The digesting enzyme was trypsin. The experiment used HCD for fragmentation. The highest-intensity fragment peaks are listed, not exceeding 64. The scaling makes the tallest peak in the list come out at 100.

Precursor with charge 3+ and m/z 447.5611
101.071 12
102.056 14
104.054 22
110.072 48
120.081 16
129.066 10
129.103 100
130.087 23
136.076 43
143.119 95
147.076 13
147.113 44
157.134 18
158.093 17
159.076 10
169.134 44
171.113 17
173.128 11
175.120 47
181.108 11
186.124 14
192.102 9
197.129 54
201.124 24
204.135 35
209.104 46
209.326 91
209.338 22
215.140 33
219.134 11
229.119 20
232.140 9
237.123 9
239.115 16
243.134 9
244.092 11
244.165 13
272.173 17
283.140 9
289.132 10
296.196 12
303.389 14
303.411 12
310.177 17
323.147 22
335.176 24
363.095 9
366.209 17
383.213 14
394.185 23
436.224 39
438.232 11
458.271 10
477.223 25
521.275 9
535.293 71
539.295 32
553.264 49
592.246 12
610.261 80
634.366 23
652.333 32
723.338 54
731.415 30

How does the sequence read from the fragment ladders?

The precursor, m/z 447.5611 with charge state 3+, has neutral mass 1339.661 Da.

From the C-terminus, the y series, with water plus one proton (19.018) as its origin:
y1 147.113: +128.095 = K
y2 204.135: +57.022 = G
y3 335.176: +131.041 = M
y4 436.224: +101.048 = T
y5 535.293: +99.069 = V
y6 634.366: +99.073 = V
y7 731.415: +97.049 = P
From the last y ion to the whole peptide (MH+): 609.25 = a gap (residues unknown)

b series read N-terminus first; origin at a proton (1.007):
b2 209.104: +208.097 = a gap consistent with A + H
b 323.147: +114.043 = maybe N, or G + G
b 394.185: +71.038 = A
b 610.261: +216.076 = a gap consistent with D + T, or E + S

Sequence with mass gaps: <gap 208.097><gap 114.043>A<gap 216.076>PVVTMGK.

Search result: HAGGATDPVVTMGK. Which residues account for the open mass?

The gap of 208.097 is HA, calculated 208.096.
The gap of 114.043 is GG, calculated 114.043.
The gap of 216.076 is TD, calculated 216.075.
Peptide mass: 1339.655 Da (calculated).

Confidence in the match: secure
Assigned peaks: 104.054 imm M, 110.072 imm H, 129.103 y1-H2O, 130.087 y1-NH3, 147.113 y1, 181.108 a2, 186.124 y2-H2O, 204.135 y2, 209.104 b2, 239.115 b6-H2O++, 296.196 int(PVV), 323.147 b4, 335.176 y3, 366.209 y7++, 394.185 b5, 436.224 y4, 477.223 b6-H2O, 535.293 y5, 592.246 b7-H2O, 610.261 b7, 634.366 y6, 731.415 y7